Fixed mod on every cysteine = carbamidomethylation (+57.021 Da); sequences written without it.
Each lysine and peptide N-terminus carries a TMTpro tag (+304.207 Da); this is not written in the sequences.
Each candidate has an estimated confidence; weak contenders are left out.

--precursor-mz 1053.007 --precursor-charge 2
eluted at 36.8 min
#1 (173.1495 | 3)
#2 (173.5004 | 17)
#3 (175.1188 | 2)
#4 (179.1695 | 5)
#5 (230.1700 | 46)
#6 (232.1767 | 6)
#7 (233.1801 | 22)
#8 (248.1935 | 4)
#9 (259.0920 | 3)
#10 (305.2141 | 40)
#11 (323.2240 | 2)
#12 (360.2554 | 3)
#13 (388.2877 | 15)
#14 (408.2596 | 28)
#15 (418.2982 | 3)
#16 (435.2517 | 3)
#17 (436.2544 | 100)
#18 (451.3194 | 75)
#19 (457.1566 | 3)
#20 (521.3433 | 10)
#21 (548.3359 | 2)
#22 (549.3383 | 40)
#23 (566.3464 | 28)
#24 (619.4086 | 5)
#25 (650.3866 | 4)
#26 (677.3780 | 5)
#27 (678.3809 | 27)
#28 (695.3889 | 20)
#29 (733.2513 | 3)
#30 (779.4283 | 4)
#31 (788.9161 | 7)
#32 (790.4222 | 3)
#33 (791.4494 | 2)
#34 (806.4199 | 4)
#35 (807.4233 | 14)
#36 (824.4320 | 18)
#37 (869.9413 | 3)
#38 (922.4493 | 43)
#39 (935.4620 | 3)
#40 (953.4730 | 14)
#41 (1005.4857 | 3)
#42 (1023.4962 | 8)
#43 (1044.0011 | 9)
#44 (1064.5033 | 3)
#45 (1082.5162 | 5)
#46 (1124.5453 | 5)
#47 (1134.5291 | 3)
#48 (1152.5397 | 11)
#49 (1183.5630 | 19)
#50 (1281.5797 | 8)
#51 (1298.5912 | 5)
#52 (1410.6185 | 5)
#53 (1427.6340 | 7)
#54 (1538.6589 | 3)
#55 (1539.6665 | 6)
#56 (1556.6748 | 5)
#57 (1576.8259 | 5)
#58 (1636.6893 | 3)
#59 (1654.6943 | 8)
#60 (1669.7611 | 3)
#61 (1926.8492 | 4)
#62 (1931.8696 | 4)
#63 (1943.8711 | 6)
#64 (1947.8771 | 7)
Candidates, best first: {"MIEEDTEEEEDK": "near certain"}
Modified residues: only the fixed ones
Chemical formula: C75[13C]14H143N15[15N]4O36S
Monoisotopic mass: 2104.0015 Da
Backbone bonds with an ion: 11 of 11
From protein: Complexin 3 (Cplx3, D4ABY0)
Precursor neutral mass: 2103.999 Da
Assignments:
m/z 436.25: b1
m/z 451.32: y1
m/z 922.45: b5
m/z 305.21: tag ion
m/z 549.34: b2
m/z 566.35: y2
m/z 408.26: a1
m/z 678.38: b3
m/z 695.39: y3
m/z 1183.56: y7
m/z 824.43: y4
m/z 807.42: b4
m/z 953.47: y5
m/z 1152.54: b7
m/z 521.34: a2
m/z 1044.00: prec-H2O++
m/z 1281.58: b8
m/z 1023.50: b6
m/z 1654.69: b11
m/z 1427.63: y9
m/z 1539.67: b10
m/z 1082.52: y6
m/z 1556.67: y10
m/z 1298.59: y8
m/z 1410.62: b9
m/z 677.38: y3-H2O
m/z 1124.55: a7
m/z 779.43: a4
m/z 806.42: y4-H2O
m/z 650.39: a3
m/z 1669.76: y11
m/z 1005.49: b6-H2O
m/z 1134.53: b7-H2O
m/z 1636.69: b11-H2O
m/z 1538.66: y10-H2O
m/z 1064.50: y6-H2O
m/z 935.46: y5-H2O
m/z 259.09: internal EE
m/z 548.34: y2-H2O

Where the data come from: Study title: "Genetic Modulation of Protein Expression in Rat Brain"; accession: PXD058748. The sample was taken from Rattus norvegicus. The sample: material: whole brain. Protein cleavage by trypsin. How were the spectra acquired? On Orbitrap Fusion, using HCD.